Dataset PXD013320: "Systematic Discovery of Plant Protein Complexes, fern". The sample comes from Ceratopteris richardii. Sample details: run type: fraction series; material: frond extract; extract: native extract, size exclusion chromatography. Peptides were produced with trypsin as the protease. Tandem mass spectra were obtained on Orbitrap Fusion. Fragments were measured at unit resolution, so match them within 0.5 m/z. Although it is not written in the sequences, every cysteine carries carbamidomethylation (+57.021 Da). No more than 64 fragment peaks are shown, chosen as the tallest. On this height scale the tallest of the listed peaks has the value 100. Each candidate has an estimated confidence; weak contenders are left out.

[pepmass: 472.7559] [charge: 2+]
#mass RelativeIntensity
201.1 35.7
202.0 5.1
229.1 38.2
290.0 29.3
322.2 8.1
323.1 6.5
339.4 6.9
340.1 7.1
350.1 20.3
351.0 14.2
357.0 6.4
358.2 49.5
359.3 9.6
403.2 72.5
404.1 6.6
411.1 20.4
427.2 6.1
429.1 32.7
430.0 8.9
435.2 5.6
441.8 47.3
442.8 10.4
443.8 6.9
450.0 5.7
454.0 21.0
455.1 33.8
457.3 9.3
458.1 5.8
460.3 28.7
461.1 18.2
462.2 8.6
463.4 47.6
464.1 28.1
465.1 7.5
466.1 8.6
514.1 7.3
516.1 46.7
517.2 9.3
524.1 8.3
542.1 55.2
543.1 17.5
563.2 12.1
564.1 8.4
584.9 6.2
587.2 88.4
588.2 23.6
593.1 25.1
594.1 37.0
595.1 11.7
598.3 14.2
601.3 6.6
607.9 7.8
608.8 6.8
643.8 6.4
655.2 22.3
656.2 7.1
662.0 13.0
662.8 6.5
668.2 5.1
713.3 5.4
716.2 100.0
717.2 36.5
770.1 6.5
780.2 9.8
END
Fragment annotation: {"a_2": 201.1, "b_2": 229.1, "y_2": 290.0, "b_3-H2O": 340.1, "b_3": 358.2, "b_3 13C": 359.3, "y_3": 403.2, "y_3 13C": 404.1, "b_4-H2O": 411.1, "b_4": 429.1, "b_4 13C": 430.0, "precursor-H2O^2+": 463.4, "y_4": 516.1, "y_4 13C": 517.2, "b_5-H2O": 524.1, "b_5": 542.1, "b_5 13C": 543.1, "y_5": 587.2, "y_5 13C": 588.2, "b_6": 655.2, "b_6 13C": 656.2, "y_6": 716.2, "y_6 13C": 717.2, "b_7": 770.1}
Candidate peptides:
1. DLEALIDR: 0.99
PTMs: none; Chemical formula: C40H69N11O15; Theoretical neutral mass: 943.4975 Da; Intensity explained: 61%; Cleavages seen: 6 of 7; Source protein: Clp R domain-containing protein (KP509_07G005700, A0A8T2UE36)